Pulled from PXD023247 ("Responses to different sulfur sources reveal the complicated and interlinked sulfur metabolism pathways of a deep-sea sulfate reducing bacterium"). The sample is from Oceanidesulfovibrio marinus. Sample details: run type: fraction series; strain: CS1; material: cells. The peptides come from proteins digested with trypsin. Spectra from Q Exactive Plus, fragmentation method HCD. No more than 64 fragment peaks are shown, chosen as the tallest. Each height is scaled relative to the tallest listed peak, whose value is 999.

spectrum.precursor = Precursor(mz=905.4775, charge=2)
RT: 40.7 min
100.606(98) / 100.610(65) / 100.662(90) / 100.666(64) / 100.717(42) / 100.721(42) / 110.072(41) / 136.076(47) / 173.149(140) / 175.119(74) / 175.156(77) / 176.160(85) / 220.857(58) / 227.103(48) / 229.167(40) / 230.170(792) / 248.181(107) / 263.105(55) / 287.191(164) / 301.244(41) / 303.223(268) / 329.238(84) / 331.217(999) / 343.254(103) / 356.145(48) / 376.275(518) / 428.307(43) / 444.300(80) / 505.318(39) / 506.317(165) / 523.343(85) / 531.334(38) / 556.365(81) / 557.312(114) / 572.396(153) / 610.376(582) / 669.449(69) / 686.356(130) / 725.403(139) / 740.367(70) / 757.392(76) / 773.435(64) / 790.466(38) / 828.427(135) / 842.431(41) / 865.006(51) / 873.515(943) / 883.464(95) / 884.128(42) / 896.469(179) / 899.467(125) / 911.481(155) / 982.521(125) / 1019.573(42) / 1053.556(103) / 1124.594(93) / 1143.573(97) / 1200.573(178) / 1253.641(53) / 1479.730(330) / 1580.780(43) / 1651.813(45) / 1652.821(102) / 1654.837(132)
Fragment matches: 227.10 -> int. PE; 230.17 -> tag ion; 303.22 -> a1; 331.22 -> b1; 356.15 -> int. PEE; 376.28 -> y1; 506.32 -> y2-NH3; 523.34 -> y2; 557.31 -> b3; 610.38 -> y3; 686.36 -> b4; 725.40 -> y4; 740.37 -> y11++; 757.39 -> b5; 828.43 -> b6; 896.47 -> precursor-H2O++; 899.47 -> b7; 911.48 -> y5; 982.52 -> y6; 1053.56 -> y7; 1124.59 -> y8; 1200.57 -> b9; 1253.64 -> y9; 1479.73 -> y11
Candidates:
1) [TMT6plex]-TPEEAAAWN[Deamidated]SFK[TMT6plex], high
Modified residues: a TMT 6/10/11-plex tag on the N-terminus, deamidation on N9 and a TMT 6/10/11-plex tag on K12
Error: +3.0 ppm
Bonds covered: 10 of 11
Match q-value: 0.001
Neutral mass: 1808.940 Da
Order taken from the database: P2-E3